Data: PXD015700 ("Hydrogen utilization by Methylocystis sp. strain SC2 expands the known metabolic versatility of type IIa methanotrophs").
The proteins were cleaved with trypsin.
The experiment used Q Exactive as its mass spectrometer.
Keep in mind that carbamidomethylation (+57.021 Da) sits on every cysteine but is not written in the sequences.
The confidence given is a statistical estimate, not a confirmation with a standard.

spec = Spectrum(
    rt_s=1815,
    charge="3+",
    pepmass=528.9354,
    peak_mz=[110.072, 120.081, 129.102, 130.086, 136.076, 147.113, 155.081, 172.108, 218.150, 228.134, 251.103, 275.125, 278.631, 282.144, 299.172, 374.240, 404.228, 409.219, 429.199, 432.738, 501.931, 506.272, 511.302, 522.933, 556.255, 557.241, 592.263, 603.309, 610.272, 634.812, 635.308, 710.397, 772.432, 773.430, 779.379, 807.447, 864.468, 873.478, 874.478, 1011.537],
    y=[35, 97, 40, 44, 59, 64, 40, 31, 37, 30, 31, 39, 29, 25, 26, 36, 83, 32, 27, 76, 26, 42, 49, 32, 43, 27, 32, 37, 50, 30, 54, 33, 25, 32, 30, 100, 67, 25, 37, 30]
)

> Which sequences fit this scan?
QAVQM[Oxidation]FGPAQHGVAK [0.98]

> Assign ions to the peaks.
| m/z | ion |
|---|---|
| 807.447 | y8 |
| 120.081 | imm(F) |
| 404.228 | y8^2 |
| 432.738 | y9^2 |
| 864.468 | y9 |
| 147.113 | y1 |
| 635.308 | y12-17^2 |
| 511.302 | y5 |
| 130.086 | y1-17 |
| 556.255 | b5-18 |
| 506.272 | y10^2 |
| 129.102 | y1-18 |
| 155.081 | internal GP |
| 218.150 | y2 |
| 374.240 | y4 |
| 110.072 | imm(H) |
| 710.397 | y7 |
| 409.219 | b4-18 |
| 522.933 | parent-18^3 |
| 172.108 | a2 |
| 1011.537 | y10 |
| 228.134 | internal VQ |
| 557.241 | b5-17 |
| 299.172 | b3 |
| 282.144 | b3-17 |

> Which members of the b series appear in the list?
b3.

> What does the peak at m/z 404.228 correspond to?
That peak, m/z 404.228, is y8^2: the last 8 residues (PAQHGVAK), charge 2+.